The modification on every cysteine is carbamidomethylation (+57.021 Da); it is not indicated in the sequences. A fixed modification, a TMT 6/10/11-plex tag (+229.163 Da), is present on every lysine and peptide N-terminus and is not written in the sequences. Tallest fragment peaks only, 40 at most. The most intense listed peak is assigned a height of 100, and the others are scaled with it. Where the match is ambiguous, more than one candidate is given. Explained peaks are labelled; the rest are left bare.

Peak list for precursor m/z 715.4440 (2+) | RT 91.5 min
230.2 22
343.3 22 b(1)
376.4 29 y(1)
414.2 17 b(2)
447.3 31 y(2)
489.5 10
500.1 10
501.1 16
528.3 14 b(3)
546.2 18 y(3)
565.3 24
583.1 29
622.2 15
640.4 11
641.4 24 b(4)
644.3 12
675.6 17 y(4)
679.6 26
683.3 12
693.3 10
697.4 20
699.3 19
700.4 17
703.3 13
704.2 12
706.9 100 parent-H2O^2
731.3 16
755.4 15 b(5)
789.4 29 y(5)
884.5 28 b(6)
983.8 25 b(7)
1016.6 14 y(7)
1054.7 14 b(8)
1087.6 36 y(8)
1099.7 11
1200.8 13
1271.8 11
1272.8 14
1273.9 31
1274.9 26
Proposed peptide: LANLNEVAK
Chance of being right: 0.99
Modifications: only the fixed ones; Molecular formula: C58[13C]8H114N14[15N]2O18; Theoretical neutral mass: 1428.8706 Da; Precursor mass error: +2.0 ppm; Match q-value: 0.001; Protein's organism: Paratrimastix pyriformis; Precursor neutral mass: 1428.873 Da; Specificity: one end was not made by the enzyme

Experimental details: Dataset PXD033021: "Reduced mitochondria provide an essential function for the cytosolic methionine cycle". The material is from Paratrimastix pyriformis. Conditions of this sample: material: cells; tmt channels: differential centrifugation subcellular fractions (LOPIT). Protein digestion was performed with trypsin. The instrument in this experiment was Orbitrap Fusion; ions were fragmented by CID. Fragment masses are of low resolution, good to about 0.5 m/z.